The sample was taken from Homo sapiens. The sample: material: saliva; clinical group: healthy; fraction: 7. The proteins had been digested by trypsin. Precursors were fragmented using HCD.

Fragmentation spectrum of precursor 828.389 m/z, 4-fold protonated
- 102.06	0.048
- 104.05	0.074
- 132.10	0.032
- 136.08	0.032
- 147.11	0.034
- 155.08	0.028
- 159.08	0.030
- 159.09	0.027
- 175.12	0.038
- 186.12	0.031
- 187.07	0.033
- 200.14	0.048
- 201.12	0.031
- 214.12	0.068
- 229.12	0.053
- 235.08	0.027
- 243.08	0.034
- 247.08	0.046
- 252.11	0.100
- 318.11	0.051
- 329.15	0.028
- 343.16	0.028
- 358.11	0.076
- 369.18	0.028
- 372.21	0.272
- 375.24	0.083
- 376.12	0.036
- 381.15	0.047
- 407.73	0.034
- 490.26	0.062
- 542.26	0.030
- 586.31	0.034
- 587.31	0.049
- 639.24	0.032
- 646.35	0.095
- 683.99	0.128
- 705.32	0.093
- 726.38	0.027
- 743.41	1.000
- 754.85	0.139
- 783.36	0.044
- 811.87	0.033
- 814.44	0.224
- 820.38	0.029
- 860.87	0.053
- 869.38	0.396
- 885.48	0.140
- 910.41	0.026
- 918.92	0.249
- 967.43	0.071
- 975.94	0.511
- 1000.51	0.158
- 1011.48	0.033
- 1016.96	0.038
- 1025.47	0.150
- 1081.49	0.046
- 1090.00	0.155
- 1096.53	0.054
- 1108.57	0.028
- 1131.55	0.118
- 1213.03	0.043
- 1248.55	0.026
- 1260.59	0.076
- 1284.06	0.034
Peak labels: 175.12 y1; 375.24 y3; 490.26 y4; 646.35 y6; 743.41 y7; 372.21 y7++; 814.44 y8; 407.73 y8++; 885.48 y9; 1000.51 y10; 1131.55 y11; 1260.59 y12; 252.11 b2; 381.15 b3; 639.24 b5; 705.32 b12++; 754.85 b13++; 783.36 b14++; 811.87 b15++; 869.38 b16++; 918.92 b17++; 975.94 b18++; 1025.47 b19++; 683.99 b19+++; 1090.00 b20++; 1213.03 b22++; 1248.55 b23++; 1284.06 b24++; 726.38 y7-NH3; 235.08 b2-NH3; 860.87 b16-NH3++; 910.41 b17-NH3++; 967.43 b18-NH3++; 1016.96 b19-NH3++; 1081.49 b20-NH3++; 155.08 internal PG; 159.08 internal DA-CO; 186.12 internal VN-CO; 187.07 internal DA; 201.12 internal LS; 214.12 internal VN; 229.12 internal VE; 247.08 internal MD; 318.11 internal MDA; 329.15 internal DVN; 343.16 internal NVE; 358.11 internal EMD-H2O; 369.18 internal PGVD; 376.12 internal EMD; 102.06 imm E; 104.05 imm M
Possible peptides:
1) NHEEEMNALRGQVGGDVNVEMDAAPGVDLSR picked at isotope +1 - 90%
Modified residues: none
Formula: C134H217N43O51S2
Monoisotopic mass: 3308.5150 Da
Intensity explained: 92%
Bonds covered: 20 of 30
Taxon: Homo sapiens
Neutral mass: 3309.527 Da (M+1 peak)
Order not fixed by the main ion series: N1-H2, M6-Q12, G26-V27, L29-S30